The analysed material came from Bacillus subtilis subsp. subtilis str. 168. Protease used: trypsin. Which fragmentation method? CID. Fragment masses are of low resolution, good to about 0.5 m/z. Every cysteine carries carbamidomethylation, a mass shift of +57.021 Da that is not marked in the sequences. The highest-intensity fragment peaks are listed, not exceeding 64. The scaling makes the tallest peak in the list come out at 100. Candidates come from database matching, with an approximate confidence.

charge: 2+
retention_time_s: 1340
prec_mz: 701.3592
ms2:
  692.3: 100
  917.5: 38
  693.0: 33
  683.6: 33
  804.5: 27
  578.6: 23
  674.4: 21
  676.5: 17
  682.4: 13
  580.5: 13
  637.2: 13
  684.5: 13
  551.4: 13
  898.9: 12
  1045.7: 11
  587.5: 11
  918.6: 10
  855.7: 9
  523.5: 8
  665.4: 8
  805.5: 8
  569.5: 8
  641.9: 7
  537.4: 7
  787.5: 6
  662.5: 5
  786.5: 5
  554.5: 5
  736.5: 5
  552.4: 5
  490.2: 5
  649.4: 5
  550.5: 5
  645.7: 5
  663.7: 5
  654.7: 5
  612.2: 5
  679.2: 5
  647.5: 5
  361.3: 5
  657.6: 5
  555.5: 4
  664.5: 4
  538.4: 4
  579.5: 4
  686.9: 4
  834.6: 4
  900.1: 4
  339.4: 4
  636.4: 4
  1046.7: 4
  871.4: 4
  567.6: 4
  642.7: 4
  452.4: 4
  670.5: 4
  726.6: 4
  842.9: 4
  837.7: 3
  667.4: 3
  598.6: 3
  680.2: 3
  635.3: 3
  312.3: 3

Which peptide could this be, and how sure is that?
EVQKLQWEEGR [high]

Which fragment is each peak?
y3 = 361.3, y5 = 676.5, y6 = 804.5, y7 = 917.5, y8 = 1045.7, y8^2 = 523.5, y9^2 = 587.5, y10^2 = 637.2, b5 = 598.6, b6 = 726.6, y6-18 = 786.5, y6-17 = 787.5, y9-18^2 = 578.6, b3-18 = 339.4, b5-18 = 580.5, parent-18^2 = 692.3, y6 13C = 805.5, y7 13C = 918.6, y8 13C = 1046.7

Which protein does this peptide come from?
Uncharacterized protein YtmB (ytmB, O34365), residues 56 to 66.

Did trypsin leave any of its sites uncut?
1: after K4.

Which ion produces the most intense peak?
The ion at m/z 692.3 is parent-18^2, corresponding to the whole peptide after loss of water.

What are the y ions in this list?
y3, y5, y6, y7, y8, y9 and y10.